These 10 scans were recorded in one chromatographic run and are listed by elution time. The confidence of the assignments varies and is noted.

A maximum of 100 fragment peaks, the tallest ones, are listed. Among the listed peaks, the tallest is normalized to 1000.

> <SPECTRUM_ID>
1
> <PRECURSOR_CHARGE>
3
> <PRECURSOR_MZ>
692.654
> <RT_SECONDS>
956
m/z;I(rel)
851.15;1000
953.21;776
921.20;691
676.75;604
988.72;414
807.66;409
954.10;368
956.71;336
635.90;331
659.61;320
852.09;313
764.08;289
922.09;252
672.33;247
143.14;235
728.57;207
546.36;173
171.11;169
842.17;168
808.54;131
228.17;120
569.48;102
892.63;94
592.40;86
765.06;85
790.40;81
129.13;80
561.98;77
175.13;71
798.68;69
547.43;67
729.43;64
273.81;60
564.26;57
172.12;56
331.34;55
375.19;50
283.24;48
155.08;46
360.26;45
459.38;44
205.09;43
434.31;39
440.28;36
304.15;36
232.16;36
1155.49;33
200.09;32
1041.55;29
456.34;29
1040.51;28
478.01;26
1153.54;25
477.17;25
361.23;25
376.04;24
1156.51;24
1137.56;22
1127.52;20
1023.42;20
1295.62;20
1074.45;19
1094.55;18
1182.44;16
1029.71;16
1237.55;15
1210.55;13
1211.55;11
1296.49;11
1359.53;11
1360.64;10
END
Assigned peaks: none
Suggested sequence: unknown

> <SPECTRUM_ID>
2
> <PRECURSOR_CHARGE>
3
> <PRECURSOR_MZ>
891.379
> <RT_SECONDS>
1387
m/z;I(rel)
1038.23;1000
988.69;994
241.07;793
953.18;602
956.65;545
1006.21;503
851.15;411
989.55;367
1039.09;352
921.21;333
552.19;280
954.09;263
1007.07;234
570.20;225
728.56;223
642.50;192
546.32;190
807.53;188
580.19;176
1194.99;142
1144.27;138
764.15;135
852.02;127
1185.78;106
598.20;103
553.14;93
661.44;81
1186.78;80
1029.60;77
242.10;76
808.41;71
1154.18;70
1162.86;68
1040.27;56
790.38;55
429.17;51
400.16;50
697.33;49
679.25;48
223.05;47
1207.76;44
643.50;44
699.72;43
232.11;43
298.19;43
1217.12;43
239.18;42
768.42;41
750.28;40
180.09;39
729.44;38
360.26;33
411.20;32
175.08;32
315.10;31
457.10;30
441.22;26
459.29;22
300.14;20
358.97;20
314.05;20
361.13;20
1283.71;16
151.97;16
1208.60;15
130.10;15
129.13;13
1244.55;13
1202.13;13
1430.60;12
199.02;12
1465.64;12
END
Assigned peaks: none
Suggested sequence: no peptide assigned

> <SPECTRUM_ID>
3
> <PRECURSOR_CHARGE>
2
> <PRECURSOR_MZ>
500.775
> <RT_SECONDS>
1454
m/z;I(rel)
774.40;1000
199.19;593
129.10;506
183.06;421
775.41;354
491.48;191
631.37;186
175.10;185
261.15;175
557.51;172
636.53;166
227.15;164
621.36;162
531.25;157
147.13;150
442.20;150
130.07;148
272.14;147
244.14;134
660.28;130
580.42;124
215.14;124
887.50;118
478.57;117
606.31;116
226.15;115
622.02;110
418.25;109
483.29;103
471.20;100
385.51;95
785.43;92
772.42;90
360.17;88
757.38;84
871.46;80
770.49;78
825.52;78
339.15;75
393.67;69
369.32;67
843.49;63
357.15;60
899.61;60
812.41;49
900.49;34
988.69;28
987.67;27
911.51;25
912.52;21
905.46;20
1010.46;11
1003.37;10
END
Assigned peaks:
| m/z | ion |
|---|---|
| 175.10 | y(1) |
| 199.19 | a(2) |
| 227.15 | b(2) |
| 418.25 | y(3) |
| 442.20 | a(4) |
| 531.25 | y(4) |
| 660.28 | y(5) |
| 757.38 | y(6)-17 |
| 774.40 | y(6) |
| 775.41 | y(6) isotope |
| 887.50 | y(7) |
Suggested sequence: LINELNER (strong, 95%)

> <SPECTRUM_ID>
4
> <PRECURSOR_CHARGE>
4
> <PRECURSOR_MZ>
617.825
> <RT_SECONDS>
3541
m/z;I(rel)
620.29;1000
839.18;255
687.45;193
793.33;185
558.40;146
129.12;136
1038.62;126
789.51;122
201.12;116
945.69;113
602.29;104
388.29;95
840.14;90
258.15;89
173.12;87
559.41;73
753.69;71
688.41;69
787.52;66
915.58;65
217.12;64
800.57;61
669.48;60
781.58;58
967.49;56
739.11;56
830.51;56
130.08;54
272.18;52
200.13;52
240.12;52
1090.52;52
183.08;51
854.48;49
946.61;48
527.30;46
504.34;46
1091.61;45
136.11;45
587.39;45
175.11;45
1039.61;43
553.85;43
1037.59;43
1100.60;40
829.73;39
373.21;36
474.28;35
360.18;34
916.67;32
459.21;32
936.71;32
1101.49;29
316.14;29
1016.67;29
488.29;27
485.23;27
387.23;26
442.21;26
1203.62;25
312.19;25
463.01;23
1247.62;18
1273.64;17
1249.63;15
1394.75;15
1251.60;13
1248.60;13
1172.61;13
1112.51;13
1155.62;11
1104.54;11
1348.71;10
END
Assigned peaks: none
Suggested sequence: no peptide assigned

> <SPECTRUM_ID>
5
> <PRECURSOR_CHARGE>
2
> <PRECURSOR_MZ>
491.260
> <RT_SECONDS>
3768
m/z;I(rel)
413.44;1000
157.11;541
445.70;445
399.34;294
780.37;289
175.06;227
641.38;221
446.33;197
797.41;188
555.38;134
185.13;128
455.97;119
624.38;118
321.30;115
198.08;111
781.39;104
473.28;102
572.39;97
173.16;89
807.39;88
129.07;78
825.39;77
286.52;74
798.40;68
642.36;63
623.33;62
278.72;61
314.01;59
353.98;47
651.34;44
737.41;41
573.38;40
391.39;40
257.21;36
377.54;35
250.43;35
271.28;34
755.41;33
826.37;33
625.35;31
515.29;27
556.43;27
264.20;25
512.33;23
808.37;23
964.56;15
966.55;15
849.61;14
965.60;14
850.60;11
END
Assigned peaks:
| m/z | ion |
|---|---|
| 129.07 | a(2) |
| 157.11 | b(2) |
| 175.06 | y(1) |
| 413.44 | y(7)^2+ |
| 807.39 | b(8) |
| 825.39 | y(7) |
| 826.37 | y(7) isotope |
Suggested sequence: VGISPDTHR (very weak, 35%)

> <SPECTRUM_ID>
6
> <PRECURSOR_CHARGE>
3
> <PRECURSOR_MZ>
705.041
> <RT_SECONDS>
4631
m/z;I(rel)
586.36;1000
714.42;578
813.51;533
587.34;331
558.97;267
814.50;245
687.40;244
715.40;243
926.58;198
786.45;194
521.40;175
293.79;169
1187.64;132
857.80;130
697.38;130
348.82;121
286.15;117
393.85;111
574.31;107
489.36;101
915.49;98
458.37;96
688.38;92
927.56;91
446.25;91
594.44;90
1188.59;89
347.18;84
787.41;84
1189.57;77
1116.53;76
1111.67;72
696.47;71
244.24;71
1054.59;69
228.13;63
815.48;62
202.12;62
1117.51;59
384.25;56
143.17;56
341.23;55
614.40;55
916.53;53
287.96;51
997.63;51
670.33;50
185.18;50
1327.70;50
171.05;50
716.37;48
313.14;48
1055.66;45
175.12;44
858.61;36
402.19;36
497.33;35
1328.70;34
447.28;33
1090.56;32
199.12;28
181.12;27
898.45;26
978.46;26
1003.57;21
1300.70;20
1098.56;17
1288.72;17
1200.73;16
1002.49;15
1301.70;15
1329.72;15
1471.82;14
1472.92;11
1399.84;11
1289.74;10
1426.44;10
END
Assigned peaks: none
Suggested sequence: no confident match

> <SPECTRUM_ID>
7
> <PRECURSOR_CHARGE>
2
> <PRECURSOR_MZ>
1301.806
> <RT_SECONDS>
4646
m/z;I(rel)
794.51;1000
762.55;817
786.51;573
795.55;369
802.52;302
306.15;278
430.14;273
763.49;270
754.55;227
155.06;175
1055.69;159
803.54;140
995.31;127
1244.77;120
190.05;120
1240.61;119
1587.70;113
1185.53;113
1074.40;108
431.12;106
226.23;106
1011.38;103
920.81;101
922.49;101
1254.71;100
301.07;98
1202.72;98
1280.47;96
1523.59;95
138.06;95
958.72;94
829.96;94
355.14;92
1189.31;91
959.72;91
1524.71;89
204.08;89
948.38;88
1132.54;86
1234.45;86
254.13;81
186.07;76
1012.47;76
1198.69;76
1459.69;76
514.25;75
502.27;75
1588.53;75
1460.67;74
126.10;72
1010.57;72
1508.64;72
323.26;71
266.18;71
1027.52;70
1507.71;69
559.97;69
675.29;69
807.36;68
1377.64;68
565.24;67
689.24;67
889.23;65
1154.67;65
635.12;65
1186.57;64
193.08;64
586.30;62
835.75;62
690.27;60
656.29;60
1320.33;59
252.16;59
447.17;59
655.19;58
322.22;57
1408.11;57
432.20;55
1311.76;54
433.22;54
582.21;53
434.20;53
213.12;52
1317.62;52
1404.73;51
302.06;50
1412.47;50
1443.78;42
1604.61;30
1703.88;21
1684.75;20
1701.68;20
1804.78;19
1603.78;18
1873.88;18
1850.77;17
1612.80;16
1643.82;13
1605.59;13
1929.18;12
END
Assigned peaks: none
Suggested sequence: unknown

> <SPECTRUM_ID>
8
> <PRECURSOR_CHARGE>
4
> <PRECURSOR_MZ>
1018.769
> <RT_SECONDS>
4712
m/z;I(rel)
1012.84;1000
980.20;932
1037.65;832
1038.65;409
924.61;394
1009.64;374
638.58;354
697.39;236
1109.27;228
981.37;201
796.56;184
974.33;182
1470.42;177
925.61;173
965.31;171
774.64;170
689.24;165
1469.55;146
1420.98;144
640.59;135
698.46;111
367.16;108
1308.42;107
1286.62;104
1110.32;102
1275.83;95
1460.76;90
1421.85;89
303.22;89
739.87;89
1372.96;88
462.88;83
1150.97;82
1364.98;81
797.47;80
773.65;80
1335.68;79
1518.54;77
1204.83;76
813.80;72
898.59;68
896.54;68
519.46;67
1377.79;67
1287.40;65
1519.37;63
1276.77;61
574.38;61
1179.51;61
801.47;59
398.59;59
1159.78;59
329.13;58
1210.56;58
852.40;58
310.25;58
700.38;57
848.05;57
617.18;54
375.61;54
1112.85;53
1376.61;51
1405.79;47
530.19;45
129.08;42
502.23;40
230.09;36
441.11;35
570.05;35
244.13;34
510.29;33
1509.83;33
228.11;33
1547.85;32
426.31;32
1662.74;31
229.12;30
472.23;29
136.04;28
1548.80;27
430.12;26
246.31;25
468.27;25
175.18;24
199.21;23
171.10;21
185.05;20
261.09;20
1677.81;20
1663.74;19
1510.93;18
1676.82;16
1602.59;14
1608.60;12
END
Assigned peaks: none
Suggested sequence: none found

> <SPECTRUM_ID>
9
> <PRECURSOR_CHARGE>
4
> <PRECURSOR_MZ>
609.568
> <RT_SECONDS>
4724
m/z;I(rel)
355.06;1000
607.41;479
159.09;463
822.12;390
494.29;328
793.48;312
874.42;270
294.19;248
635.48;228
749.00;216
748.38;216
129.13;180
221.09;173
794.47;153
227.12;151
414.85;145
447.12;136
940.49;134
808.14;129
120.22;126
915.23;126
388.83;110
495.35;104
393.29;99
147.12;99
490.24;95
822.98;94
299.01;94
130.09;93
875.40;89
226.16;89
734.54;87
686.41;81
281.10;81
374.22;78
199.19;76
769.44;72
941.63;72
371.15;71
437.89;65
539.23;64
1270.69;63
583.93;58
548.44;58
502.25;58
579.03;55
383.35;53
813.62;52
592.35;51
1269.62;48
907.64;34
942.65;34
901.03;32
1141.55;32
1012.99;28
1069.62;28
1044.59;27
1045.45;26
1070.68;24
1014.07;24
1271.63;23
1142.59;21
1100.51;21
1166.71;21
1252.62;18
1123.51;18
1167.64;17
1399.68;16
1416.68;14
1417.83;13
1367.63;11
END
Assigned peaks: none
Suggested sequence: unassigned

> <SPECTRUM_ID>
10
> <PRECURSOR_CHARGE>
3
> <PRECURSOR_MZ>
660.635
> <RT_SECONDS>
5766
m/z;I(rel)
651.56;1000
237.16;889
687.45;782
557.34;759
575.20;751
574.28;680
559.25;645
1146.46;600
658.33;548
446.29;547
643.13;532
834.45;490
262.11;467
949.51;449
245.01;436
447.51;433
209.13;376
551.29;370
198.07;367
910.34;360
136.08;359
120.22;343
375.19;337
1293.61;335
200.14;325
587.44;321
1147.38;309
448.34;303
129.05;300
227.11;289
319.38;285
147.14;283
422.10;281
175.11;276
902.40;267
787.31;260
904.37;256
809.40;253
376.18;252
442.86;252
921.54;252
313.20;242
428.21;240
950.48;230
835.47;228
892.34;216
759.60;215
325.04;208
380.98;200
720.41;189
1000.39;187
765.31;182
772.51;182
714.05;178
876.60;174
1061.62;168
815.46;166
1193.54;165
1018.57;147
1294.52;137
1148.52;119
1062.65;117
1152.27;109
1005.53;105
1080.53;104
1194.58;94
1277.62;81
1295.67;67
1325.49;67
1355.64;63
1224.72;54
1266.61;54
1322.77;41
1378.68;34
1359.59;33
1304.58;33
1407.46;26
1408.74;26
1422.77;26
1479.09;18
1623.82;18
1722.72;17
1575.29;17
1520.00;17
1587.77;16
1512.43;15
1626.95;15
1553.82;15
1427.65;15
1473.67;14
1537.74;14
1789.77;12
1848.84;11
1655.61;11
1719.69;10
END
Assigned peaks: none
Suggested sequence: not identified

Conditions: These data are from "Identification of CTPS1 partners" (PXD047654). The analysed material came from Homo sapiens. Recorded for this sample: strain: HEK293T; material: cells; extract: GFP-Trap immunoprecipitate, on-bead tryptic digest. Digestion of the proteins employed trypsin. Mass spectrometer Orbitrap Fusion, fragmentation HCD. Expect fragment mass errors of up to 0.5 m/z.